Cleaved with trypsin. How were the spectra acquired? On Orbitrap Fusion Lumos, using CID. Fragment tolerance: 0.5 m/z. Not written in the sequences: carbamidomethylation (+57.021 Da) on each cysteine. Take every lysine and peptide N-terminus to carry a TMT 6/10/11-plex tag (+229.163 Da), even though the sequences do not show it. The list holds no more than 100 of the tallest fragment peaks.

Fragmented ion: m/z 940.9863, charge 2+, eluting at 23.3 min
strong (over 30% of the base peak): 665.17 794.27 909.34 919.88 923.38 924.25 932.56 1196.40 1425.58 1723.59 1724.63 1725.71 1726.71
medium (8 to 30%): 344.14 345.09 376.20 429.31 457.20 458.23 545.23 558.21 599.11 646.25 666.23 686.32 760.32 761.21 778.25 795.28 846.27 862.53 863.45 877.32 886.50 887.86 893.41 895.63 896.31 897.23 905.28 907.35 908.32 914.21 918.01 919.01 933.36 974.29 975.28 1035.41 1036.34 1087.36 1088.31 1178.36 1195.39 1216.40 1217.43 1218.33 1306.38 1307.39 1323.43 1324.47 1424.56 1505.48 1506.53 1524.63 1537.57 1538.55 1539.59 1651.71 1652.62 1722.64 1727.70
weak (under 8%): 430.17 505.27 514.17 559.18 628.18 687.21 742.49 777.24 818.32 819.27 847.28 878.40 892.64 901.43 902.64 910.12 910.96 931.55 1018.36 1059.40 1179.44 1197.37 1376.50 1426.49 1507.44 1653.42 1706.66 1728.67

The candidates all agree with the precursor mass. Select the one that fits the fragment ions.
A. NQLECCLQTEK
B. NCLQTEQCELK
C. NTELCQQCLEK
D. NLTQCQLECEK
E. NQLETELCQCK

D, which is NLTQCQLECEK. Count the b and y ions that match: 7 for A, 8 for B, 11 for C, 20 for D and 5 for E.

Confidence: 99%
Fragment matches:
ion	m/z
b1	344.14
y1	376.20
a2	429.31
b2	457.20
y2	505.27
b3	558.21
b3 13C	559.18
y3	665.17
y3 13C	666.23
b4	686.32
b4 13C	687.21
y4-17	777.24
y4	794.27
y4 13C	795.28
a5	818.32
b5	846.27
b5 13C	847.28
y5	907.35
b6	974.29
b6 13C	975.28
y6-17	1018.36
y6	1035.41
y6 13C	1036.34
a7	1059.40
b7	1087.36
y7	1195.39
b8	1216.40
b8 13C	1217.43
y8	1323.43
b9	1376.50
y9	1424.56
b10	1505.48
y10	1537.57